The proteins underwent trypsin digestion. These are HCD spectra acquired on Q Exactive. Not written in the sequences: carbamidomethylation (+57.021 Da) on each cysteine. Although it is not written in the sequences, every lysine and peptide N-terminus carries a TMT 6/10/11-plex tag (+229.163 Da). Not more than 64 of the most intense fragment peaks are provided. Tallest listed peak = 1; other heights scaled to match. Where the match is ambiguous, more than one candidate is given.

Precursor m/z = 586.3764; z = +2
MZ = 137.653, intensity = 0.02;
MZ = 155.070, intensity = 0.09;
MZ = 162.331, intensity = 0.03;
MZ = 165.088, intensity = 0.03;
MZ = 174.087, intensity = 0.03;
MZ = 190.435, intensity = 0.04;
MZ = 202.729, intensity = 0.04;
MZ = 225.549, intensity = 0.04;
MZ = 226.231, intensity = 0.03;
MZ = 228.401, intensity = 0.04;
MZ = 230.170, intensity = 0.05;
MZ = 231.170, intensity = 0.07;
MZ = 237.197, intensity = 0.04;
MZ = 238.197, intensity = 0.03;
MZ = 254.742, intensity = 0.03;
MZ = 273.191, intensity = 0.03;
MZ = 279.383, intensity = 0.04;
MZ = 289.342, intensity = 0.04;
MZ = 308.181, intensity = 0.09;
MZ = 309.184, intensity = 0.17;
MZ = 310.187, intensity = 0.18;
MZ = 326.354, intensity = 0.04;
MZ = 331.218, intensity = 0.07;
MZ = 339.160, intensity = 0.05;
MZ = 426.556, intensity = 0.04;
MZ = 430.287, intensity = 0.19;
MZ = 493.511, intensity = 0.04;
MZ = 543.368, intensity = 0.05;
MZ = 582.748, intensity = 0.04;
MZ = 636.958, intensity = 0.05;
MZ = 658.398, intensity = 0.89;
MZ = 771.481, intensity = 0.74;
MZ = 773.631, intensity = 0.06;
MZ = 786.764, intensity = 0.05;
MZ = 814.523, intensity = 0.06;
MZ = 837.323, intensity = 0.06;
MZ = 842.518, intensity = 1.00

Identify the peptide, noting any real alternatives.
TVLDLAVVL
ID confidence: 99%
Not ruled out: none

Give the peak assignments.
230.170 = tag ion, 231.170 = y2, 331.218 = b1, 430.287 = b2, 543.368 = b3, 658.398 = b4, 771.481 = b5, 814.523 = a6, 842.518 = b6

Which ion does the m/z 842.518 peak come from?
Peak m/z 842.518 -> b6: the first 6 residues (TVLDLA), charge 1+.

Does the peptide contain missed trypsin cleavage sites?
No, none.